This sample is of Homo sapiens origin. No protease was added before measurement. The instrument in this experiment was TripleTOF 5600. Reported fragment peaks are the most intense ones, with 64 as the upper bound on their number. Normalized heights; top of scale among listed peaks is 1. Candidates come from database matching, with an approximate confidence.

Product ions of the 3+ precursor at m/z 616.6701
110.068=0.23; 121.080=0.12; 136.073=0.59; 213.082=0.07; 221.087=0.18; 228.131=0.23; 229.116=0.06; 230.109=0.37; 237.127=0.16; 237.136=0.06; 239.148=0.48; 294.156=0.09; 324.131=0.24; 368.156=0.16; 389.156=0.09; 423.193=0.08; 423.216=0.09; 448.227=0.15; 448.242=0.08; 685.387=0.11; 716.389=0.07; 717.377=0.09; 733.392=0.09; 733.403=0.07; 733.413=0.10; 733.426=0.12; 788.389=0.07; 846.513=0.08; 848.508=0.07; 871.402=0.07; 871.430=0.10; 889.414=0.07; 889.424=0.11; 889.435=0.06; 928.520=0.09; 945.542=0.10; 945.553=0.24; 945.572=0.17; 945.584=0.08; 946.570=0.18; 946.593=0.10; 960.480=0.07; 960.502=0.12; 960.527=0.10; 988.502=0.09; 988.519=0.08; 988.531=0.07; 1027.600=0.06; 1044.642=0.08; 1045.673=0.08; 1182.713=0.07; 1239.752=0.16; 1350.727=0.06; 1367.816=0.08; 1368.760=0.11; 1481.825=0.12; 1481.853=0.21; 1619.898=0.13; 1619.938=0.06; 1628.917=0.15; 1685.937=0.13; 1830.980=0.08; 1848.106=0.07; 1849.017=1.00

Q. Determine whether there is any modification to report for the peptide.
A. No modification to report.

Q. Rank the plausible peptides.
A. YGFIEGHVVIPRIHPN
Posterior probability: 0.99
Could also be: none close

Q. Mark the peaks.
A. imm(Y) (136.073), y2 (230.109), internal EGH (324.131), y8 isotope (946.570), b2 (221.087), y8 (945.572), b3 (368.156), b13 (1481.825), b12 (1368.760), y6 (733.413), y8-NH3 (928.520), internal GHV (294.156), y7 (846.513), y9 (1044.642), y2-NH3 (213.082), y6-NH3 (716.389), y9-NH3 (1027.600), b12-H2O (1350.727)

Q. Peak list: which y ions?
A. y2, y6, y7, y8 and y9.

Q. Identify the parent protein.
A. CD44 antigen (CD44, P16070), residues 79 to 94.

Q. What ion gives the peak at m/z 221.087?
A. The ion b2 gives the peak at m/z 221.087; it corresponds to the first 2 residues (YG), charge 1+.